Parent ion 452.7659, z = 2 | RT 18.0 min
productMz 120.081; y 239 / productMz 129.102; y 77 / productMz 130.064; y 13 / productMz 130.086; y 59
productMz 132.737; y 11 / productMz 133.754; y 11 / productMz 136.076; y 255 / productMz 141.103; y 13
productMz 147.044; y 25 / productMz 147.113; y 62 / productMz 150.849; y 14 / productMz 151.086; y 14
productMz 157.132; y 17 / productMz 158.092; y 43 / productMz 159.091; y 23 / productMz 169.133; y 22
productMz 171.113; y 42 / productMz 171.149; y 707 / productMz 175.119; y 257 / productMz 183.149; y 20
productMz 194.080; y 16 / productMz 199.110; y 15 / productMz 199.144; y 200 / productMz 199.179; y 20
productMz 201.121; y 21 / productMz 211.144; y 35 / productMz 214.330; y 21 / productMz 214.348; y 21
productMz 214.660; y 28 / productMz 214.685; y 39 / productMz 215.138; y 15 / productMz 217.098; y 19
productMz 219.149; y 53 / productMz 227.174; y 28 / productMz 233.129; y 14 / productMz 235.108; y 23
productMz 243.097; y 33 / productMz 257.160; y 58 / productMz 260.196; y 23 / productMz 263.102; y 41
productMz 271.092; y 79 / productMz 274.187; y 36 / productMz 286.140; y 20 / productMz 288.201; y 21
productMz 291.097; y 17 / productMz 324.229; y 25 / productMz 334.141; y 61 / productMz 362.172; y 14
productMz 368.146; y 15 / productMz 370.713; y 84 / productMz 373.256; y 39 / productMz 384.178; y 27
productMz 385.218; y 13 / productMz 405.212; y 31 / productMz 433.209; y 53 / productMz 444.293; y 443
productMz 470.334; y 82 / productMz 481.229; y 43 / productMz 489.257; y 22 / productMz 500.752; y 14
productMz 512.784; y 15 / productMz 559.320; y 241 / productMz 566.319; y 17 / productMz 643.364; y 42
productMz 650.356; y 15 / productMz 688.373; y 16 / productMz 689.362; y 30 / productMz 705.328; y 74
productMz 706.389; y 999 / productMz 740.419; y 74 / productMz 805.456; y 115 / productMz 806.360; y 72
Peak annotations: 706.389 -> y6; 171.149 -> a2; 444.293 -> y4; 175.119 -> y1; 559.320 -> y5; 120.081 -> imm(F); 199.144 -> b2; 805.456 -> y7; 334.141 -> internal-FDA; 257.160 -> y2-NH3; 433.209 -> internal-VFDA; 158.092 -> y1-NH3; 171.113 -> internal-AV; 263.102 -> internal-FD; 373.256 -> y3; 274.187 -> y2; 689.362 -> y6-NH3; 235.108 -> internal-FD-CO; 286.140 -> internal-DAV; 688.373 -> y6-H2O; 362.172 -> internal-VFD
Top candidate: VVFDAVVR
Assignment confidence: 0.99
Chemical formula: C42H69N11O11 | Precursor mass error: -0.6 ppm | Share of listed intensity explained: 67% | Bond coverage: 7 of 7

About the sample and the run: Cleavage enzyme: trypsin. How were the spectra acquired? On Q Exactive HF, using HCD.